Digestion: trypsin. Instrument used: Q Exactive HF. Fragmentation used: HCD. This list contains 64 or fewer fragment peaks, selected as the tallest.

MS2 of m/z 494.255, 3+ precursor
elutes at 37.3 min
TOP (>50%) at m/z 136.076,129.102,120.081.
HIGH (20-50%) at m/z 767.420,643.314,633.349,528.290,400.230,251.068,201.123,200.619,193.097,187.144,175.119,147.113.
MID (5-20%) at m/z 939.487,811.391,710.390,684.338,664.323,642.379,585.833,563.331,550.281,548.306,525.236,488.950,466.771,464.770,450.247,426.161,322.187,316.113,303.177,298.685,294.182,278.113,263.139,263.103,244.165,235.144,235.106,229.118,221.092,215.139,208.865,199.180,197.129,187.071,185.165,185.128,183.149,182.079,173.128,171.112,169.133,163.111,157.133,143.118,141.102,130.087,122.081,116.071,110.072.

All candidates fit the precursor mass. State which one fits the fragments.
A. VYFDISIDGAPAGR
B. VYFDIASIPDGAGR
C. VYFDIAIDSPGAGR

Option A.

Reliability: probable
Ion assignments: 120.081 (immonium F), 136.076 (immonium Y), 175.119 (y1), 200.619 (y4^2), 235.144 (a2), 263.139 (b2), 303.177 (y3), 400.230 (y4), 525.236 (b4), 528.290 (y6), 643.314 (y7), 939.487 (y10-NH3)